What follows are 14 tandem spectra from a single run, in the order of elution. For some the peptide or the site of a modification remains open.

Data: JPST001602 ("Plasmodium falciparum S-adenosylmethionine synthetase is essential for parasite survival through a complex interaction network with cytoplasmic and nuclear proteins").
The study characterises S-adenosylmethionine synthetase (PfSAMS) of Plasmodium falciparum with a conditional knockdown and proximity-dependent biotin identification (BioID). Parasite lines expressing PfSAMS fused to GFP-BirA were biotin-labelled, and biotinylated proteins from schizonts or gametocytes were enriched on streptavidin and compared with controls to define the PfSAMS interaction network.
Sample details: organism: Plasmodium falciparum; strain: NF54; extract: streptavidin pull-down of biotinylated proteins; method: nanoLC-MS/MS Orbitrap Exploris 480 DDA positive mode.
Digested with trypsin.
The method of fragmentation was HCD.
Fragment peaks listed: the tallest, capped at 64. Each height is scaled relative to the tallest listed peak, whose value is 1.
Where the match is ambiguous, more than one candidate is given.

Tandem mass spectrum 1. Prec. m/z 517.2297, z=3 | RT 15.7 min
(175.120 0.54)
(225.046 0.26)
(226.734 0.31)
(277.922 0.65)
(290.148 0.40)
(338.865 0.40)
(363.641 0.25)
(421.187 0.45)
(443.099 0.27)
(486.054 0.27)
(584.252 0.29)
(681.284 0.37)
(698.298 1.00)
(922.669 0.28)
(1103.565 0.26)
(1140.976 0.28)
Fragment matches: 175.120 -> y1, 290.148 -> y2, 421.187 -> y3, 584.252 -> y4, 698.298 -> y5
Peptide candidates: {"IEHENTQNYMDR": "90%"}
Explained intensity: 43%; Bond coverage: 5 of 11

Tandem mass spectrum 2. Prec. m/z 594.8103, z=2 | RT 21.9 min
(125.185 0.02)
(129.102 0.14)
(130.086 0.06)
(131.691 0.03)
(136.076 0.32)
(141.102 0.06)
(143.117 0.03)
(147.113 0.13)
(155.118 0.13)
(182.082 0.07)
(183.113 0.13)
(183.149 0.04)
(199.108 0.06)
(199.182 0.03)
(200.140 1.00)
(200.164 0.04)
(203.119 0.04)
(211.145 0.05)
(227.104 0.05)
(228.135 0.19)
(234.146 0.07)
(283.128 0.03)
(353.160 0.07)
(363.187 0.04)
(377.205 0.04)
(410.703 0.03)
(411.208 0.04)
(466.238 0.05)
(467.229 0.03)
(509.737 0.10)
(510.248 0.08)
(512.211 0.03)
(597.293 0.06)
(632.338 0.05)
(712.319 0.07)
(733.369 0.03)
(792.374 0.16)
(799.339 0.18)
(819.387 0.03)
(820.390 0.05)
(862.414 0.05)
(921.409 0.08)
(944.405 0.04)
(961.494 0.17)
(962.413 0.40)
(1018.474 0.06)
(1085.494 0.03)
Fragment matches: 129.102 -> y1-H2O, 130.086 -> y1-NH3, 147.113 -> y1, 200.140 -> a2, 228.135 -> b2, 377.205 -> y3, 733.369 -> y6, 862.414 -> y7, 961.494 -> y8
Peptide candidates: {"NIVENEITEK": "80%"}

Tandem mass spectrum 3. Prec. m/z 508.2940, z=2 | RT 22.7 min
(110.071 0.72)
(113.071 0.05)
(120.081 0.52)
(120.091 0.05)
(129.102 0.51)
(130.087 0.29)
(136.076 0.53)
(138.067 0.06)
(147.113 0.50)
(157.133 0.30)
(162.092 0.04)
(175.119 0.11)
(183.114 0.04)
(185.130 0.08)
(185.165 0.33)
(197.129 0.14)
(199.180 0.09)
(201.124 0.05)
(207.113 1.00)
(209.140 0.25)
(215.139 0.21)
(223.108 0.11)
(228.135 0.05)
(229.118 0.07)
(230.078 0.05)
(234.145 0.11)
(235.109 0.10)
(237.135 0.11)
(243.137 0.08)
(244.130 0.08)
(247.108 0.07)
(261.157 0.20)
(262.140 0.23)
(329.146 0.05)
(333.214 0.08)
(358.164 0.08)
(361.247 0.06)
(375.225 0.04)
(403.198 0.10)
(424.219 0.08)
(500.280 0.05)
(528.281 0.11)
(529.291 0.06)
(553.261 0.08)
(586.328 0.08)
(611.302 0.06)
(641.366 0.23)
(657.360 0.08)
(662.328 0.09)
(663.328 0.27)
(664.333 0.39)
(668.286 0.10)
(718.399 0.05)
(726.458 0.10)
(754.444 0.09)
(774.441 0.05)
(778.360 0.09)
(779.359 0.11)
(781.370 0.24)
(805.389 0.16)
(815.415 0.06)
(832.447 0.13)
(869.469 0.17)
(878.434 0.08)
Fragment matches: 129.102 -> y1-H2O, 130.087 -> y1-NH3, 147.113 -> y1, 244.130 -> y2-H2O, 262.140 -> y2, 375.225 -> y3, 528.281 -> b4, 641.366 -> b5, 754.444 -> b6, 869.469 -> b7
Peptide candidates: {"RLEELLDK": "65%"}

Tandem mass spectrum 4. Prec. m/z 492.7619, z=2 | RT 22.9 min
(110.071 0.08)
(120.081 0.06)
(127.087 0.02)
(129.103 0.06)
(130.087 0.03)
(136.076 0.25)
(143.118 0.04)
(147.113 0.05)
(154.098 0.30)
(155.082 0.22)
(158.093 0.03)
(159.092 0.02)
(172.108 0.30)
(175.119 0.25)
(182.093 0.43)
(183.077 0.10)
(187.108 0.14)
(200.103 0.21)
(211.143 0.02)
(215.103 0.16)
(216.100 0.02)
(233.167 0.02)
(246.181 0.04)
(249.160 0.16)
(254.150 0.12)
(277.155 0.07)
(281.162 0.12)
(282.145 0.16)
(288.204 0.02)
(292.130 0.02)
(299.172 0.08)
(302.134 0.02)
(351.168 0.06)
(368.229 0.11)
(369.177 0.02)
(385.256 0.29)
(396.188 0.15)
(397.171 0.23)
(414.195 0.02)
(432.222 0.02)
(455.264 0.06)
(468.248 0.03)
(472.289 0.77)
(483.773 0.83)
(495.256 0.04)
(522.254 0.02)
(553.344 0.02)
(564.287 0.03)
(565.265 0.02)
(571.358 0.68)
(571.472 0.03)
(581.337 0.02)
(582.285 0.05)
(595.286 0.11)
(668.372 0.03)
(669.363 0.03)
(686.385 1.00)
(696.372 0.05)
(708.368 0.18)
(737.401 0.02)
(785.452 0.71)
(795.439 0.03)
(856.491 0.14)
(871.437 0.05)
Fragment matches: 136.076 -> imm. Y, 158.093 -> y1-NH3, 175.119 -> y1, 249.160 -> a2, 277.155 -> b2, 432.222 -> y3, 595.286 -> y4, 708.368 -> y5, 871.437 -> y6
Peptide candidates: {"LYIYQER": "85%"}
Explained intensity: 12%; Bond coverage: 5 of 6

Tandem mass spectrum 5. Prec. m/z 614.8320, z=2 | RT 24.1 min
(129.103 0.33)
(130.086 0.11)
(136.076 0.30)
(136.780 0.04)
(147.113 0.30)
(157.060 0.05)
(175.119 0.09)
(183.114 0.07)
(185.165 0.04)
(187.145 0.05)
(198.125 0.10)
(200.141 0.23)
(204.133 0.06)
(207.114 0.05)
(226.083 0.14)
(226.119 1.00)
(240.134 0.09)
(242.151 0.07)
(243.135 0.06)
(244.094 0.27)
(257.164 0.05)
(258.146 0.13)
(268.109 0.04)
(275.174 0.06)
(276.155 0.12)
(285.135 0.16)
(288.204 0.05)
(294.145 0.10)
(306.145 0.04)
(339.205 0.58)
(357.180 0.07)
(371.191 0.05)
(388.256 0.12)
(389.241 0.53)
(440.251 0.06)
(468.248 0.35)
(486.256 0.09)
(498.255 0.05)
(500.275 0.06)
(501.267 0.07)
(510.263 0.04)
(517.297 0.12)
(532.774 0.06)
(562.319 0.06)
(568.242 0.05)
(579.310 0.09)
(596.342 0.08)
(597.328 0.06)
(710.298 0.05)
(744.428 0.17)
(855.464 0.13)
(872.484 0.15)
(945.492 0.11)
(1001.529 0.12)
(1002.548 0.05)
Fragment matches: 129.103 -> y1-H2O, 130.086 -> y1-NH3, 147.113 -> y1, 226.083 -> b2-H2O, 244.094 -> b2, 257.164 -> y2-H2O, 258.146 -> y2-NH3, 275.174 -> y2, 357.180 -> b3, 388.256 -> y3, 744.428 -> y6, 855.464 -> y7-NH3, 872.484 -> y7
Peptide candidates: {"ENIQNEILQK": "95%"}
Explained intensity: 27%; Bond coverage: 6 of 9

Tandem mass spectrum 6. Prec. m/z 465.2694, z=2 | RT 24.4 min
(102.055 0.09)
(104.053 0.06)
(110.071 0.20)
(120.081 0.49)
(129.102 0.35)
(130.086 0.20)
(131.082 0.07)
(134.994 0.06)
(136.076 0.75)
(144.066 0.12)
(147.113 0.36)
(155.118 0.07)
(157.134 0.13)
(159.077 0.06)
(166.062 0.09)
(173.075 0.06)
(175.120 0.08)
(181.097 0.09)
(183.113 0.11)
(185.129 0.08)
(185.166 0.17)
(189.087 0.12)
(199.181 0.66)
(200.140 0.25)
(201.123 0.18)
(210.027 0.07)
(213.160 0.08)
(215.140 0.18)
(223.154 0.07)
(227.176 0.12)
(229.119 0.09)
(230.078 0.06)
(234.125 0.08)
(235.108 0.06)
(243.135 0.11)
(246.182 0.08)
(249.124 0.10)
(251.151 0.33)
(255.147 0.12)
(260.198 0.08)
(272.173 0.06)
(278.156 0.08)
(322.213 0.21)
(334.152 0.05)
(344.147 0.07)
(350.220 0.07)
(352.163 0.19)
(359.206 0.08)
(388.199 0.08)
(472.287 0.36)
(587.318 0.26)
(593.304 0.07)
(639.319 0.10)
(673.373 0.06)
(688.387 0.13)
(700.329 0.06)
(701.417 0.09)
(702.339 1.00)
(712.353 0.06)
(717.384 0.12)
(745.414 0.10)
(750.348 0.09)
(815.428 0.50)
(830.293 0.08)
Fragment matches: none
Peptide candidates: unidentified
Part of the spectrum fits: ILDDLSPR (2+), giving 175.120 -> y1, 227.176 -> b2, 272.173 -> y2, 359.206 -> y3, 472.287 -> y4, 587.318 -> y5, 702.339 -> y6, 815.428 -> y7

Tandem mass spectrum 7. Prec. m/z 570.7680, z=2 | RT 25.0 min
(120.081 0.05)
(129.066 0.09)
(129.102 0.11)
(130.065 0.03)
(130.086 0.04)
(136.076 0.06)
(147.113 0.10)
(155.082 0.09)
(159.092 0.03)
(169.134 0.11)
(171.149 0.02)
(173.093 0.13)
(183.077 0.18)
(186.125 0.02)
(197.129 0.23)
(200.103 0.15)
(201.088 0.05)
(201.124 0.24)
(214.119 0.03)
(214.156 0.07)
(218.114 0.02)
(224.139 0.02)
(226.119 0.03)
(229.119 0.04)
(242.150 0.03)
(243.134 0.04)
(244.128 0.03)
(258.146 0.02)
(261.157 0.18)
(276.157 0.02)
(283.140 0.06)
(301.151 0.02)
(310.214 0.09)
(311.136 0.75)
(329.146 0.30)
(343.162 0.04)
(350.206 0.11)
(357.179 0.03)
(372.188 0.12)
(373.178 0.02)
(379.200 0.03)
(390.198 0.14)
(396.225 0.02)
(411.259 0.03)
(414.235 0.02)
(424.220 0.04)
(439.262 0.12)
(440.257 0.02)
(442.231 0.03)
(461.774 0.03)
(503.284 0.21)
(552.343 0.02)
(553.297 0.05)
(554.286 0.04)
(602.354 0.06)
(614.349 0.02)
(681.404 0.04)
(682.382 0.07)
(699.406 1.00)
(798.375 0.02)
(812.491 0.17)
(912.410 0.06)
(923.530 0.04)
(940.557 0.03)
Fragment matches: 129.102 -> y1-H2O, 130.086 -> y1-NH3, 136.076 -> imm. Y, 147.113 -> y1, 201.124 -> a2, 229.119 -> b2, 258.146 -> y2-H2O, 276.157 -> y2, 343.162 -> b3, 414.235 -> a4, 424.220 -> b4-H2O, 442.231 -> b4, 798.375 -> y6, 912.410 -> y7
Peptide candidates: {"DINVEMYEK": "65%"}
Another precursor seems to contribute: EAQLPVIENK (2+), giving 201.088 -> b2, 261.157 -> y2, 329.146 -> b3, 390.198 -> y3, 503.284 -> y4, 602.354 -> y5, 699.406 -> y6, 812.491 -> y7

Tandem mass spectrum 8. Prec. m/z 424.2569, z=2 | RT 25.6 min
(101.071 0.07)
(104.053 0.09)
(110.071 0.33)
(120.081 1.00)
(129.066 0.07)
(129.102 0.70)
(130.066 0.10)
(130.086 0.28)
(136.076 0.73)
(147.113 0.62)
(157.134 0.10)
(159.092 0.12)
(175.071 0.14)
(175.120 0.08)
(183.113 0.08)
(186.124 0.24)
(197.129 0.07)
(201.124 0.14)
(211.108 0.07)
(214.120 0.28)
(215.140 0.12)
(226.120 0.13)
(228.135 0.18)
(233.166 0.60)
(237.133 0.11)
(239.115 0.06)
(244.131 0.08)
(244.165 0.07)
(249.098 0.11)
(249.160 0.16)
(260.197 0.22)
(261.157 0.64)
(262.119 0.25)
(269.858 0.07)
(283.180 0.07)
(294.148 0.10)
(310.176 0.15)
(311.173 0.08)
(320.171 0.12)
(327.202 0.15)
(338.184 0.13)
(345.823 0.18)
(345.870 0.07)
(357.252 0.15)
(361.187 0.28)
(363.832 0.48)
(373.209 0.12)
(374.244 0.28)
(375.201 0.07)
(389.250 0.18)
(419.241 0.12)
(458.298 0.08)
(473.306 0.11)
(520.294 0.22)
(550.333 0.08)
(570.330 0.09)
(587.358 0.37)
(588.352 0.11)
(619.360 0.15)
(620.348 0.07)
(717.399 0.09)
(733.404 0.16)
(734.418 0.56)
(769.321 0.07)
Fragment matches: 120.081 -> imm. F, 129.102 -> y1-H2O, 130.086 -> y1-NH3, 147.113 -> y1, 233.166 -> a2, 244.131 -> y2-NH3, 261.157 -> b2, 327.202 -> int NVI, 361.187 -> int FNV, 374.244 -> y3, 375.201 -> b3, 473.306 -> y4, 570.330 -> b5-NH3, 587.358 -> b5, 717.399 -> y6-NH3, 734.418 -> y6
Peptide candidates: {"IFNVINK": "60%", "IFNNVLK": "25%"}

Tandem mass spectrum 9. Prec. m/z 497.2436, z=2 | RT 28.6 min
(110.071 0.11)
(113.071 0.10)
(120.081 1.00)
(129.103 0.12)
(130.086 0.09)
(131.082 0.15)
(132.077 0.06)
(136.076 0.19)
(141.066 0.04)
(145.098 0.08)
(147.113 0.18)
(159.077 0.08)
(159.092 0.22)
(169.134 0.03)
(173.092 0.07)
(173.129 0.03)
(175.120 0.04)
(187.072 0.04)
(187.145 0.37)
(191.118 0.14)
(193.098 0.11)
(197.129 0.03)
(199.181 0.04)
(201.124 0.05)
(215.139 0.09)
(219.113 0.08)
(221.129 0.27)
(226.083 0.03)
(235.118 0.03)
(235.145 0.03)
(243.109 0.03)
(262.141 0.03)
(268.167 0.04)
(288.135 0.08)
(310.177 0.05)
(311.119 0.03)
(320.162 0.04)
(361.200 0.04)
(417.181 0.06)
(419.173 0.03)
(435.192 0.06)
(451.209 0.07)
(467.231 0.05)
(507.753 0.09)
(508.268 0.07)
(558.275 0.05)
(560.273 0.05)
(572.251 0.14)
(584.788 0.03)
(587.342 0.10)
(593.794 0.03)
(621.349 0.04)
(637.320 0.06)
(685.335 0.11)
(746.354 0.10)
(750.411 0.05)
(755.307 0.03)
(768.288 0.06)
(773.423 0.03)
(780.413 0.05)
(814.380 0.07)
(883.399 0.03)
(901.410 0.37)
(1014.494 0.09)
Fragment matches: 120.081 -> imm. F, 159.077 -> a2, 159.092 -> imm. W, 175.120 -> y1, 187.072 -> b2, 226.083 -> b3-H2O, 361.200 -> y2, 508.268 -> y3, 621.349 -> y4
Peptide candidates: {"EGGEIFWR": "70%"}

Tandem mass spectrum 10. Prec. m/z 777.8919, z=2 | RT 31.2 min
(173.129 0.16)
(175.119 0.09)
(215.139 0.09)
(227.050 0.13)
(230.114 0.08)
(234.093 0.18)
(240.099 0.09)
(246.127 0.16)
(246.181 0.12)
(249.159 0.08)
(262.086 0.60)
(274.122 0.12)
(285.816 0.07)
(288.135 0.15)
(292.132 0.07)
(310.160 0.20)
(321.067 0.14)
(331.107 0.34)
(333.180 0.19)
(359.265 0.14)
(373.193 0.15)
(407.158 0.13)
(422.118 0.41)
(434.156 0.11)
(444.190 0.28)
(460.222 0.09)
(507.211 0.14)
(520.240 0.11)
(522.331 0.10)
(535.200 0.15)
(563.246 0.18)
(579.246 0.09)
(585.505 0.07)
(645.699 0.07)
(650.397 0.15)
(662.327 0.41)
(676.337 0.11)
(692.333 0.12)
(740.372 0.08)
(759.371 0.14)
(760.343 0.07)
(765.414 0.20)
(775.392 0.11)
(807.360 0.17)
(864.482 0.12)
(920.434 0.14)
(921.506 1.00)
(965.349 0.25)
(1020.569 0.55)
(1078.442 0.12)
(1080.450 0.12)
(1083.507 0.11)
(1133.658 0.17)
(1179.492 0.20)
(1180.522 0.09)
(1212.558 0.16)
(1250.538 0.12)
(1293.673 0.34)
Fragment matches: none
Peptide candidates: unidentified

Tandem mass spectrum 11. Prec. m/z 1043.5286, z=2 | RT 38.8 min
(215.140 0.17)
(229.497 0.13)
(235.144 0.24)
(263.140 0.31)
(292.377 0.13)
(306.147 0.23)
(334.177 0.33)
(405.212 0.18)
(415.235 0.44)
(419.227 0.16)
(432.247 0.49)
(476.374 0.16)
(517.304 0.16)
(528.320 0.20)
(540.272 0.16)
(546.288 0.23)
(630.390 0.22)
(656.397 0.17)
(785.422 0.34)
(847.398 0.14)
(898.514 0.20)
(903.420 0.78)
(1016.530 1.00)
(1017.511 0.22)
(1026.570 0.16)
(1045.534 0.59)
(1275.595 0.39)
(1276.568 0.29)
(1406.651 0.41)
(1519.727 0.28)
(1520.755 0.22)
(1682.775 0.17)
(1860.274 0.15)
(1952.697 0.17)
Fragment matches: none
Peptide candidates: unassigned

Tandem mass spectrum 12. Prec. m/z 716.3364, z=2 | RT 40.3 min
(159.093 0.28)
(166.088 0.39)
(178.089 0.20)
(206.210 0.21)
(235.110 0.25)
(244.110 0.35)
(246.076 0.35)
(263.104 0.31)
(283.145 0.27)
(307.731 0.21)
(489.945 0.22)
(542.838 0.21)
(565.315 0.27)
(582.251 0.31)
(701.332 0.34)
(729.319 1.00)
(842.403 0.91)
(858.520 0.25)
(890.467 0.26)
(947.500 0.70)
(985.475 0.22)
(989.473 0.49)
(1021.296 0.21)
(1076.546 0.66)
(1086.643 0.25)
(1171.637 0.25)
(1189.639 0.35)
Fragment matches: none
Peptide candidates: no peptide assigned

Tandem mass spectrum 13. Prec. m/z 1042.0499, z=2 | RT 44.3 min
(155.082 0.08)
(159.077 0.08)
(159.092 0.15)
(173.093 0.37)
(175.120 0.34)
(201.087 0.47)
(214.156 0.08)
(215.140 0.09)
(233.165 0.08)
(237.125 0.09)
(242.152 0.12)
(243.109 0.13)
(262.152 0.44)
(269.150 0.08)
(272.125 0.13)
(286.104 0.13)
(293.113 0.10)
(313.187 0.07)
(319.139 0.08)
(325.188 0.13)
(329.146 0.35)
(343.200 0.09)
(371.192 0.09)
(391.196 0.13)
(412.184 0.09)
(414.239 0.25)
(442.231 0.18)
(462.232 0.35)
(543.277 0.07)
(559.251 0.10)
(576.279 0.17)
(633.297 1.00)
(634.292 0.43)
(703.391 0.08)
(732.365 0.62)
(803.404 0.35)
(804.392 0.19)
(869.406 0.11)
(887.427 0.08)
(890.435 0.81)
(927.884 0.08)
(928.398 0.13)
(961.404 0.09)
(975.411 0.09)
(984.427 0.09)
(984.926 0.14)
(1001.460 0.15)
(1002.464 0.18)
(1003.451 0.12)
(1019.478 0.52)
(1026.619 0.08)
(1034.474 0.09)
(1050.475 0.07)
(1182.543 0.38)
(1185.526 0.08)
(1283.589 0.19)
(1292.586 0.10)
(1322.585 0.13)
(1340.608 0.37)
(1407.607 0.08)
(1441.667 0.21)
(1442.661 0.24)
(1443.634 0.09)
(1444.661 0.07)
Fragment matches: none
Peptide candidates: unassigned

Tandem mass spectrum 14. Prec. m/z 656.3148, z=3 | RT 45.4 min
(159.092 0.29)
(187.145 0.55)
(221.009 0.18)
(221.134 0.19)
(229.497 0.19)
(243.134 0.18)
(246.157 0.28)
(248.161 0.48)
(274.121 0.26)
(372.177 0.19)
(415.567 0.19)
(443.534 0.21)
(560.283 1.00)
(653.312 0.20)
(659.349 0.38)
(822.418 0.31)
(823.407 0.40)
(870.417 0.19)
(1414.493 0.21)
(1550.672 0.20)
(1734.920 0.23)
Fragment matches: none
Peptide candidates: not identified